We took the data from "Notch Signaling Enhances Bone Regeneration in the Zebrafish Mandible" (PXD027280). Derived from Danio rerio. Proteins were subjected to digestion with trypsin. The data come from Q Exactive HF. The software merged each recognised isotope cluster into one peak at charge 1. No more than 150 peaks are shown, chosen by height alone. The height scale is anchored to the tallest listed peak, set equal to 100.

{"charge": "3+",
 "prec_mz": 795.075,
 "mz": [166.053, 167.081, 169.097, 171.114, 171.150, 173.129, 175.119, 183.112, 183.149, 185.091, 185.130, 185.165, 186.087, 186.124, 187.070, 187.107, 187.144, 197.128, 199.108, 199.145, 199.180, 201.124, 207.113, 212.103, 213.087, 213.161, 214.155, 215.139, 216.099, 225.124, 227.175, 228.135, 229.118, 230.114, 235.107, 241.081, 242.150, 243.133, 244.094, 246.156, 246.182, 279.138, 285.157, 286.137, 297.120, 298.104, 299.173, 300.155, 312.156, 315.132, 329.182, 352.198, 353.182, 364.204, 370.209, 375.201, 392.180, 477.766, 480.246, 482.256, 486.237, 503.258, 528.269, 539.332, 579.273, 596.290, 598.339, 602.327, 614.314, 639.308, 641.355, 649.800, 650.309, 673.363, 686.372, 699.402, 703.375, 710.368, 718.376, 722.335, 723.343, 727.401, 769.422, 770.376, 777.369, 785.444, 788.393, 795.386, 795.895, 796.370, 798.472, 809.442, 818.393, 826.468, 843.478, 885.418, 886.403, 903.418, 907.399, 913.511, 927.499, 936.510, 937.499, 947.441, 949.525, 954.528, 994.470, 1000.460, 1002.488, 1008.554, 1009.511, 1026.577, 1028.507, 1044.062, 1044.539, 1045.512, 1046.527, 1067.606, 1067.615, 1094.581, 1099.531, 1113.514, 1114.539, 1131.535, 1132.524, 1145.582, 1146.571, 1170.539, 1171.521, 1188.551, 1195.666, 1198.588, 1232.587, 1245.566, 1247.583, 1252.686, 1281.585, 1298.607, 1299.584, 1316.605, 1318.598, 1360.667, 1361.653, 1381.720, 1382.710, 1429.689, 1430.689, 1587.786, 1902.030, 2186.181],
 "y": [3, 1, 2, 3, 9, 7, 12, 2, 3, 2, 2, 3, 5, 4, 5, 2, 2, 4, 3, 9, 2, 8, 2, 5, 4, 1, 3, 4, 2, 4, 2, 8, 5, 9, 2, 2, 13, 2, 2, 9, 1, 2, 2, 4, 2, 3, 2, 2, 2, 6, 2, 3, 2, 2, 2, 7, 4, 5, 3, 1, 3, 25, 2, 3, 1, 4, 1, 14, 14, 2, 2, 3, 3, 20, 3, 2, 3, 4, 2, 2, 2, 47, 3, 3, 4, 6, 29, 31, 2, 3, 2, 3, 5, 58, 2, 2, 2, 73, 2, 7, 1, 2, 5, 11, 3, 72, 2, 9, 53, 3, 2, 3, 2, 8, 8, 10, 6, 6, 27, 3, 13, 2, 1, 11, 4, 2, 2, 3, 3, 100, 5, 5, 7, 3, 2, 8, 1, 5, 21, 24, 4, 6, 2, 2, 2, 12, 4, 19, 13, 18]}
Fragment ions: 175.119 (y1 +R), 246.156 (y2 +A), 375.201 (y3 +E), 503.258 (y4 +Q), 602.327 (y5 +V), 673.363 (y6 +A), 788.393 (y7 +D), 903.418 (y8 +D), 1002.488 (y9 +V), 1131.535 (y10 +E), 1188.551 (y11 +G), 1316.605 (y12 +Q), 1429.689 (y13 +I), 614.314 (b5), 727.401 (b6 +L), 364.204 (b6++), 826.468 (b7 +V), 954.528 (b8 +Q), 477.766 (b8++), 1067.606 (b9 +I), 1195.666 (b10 +Q), 598.339 (b10++), 1252.686 (b11 +G), 1381.720 (b12 +E), 486.237 (y4-NH3), 770.376 (y7-H2O), 885.418 (y8-H2O), 886.403 (y8-NH3), 1113.514 (y10-H2O), 1170.539 (y11-H2O), 1171.521 (y11-NH3), 1298.607 (y12-H2O), 1299.584 (y12-NH3), 649.800 (y12-H2O++), 482.256 (b4-NH3), 710.368 (b6-NH3), 809.442 (b7-NH3), 936.510 (b8-H2O), 937.499 (b8-NH3), 699.402 (a6), 798.472 (a7), 171.114 (int AV), 185.165 (int LV-CO), 186.087 (int QG), 187.070 (int AD), 201.124 (int DL-CO), 213.161 (int LV), 214.155 (int QI-CO), 215.139 (int LE-CO), 225.124 (int LE-H2O), 228.135 (int VQ), 229.118 (int DL), 242.150 (int QI), 243.133 (int LE), 297.120 (int QGE-H2O), 299.173 (int IQG), 300.155 (int ADL), 315.132 (int QGE), 370.209 (int QIQ), 1430.689 (y13 iso1)
Putative peptide: K(cam)LEADLVQIQGEVDDAVQEAR
Chance of being right: 60%
Not ruled out: (cam)-KLEADLVQIQGEVDDAVQEAR 30%
Same sequence; the site is what is uncertain.
Observed mass: 2382.203 Da